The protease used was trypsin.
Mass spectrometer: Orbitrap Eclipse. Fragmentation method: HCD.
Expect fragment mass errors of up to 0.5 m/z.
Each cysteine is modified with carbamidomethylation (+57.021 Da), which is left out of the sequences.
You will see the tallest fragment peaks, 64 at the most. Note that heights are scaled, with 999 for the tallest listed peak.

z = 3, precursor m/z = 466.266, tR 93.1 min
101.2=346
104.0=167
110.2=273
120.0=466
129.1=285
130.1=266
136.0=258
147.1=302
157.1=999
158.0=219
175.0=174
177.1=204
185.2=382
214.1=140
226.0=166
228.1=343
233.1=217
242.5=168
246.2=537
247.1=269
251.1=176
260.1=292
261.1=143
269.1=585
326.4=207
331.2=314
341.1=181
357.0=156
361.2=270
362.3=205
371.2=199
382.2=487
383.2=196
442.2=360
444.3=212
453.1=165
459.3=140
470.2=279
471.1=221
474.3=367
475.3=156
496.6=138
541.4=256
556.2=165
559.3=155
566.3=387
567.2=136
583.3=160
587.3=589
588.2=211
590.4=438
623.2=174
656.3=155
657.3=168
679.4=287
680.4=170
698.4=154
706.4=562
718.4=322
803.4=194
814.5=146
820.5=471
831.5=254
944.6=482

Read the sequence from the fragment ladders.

The neutral mass calculated from the precursor m/z 466.266 and charge 3+ is 1395.776 Da.

y series (read from the C-terminus; start 19.018, water plus a proton):
y1 147.1: +128.1 = K/Q
y2 260.1: +113.0 = L/I
y3 331.2: +71.1 = A
y4 459.3: +128.1 = K/Q
y5 590.4: +131.1 = M
y6 718.4: +128.0 = K/Q
y7 831.5: +113.1 = L/I
y8 944.6: +113.1 = L/I
From the end of the y ladder to the whole peptide (MH+): 452.2 = an unresolved gap

The b series is read from the N-terminus and starts from a proton (1.007):
b2 185.2: +184.2 = a gap, perhaps A + L/I, or P + S
b4 453.1: +267.9 = a gap, perhaps H + M
b5 566.3: +113.2 = L/I
b6 679.4: +113.1 = L/I

That gives {184.2}{267.9}LL(K/Q)M(K/Q)AL(K/Q); these steps do not settle the rest. L is written for L/I.

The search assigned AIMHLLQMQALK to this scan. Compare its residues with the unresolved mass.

184.2 = AI (calculated 184.121)
267.9 = MH (calculated 268.099)
Peptide mass: 1395.773 Da (calculated).

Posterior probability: 99%
Ions assigned: {"imm. M": 104.0, "imm. H": 110.2, "y1-H2O": 129.1, "y1": 147.1, "a2": 157.1, "b2": 185.2, "y2": 260.1, "y3": 331.2, "b4": 453.1, "y4": 459.3, "y9^2+": 541.4, "b5": 566.3, "b5 13C": 567.2, "y5": 590.4, "b6": 679.4, "y6": 718.4, "y7-NH3": 814.5, "y7": 831.5, "y8": 944.6}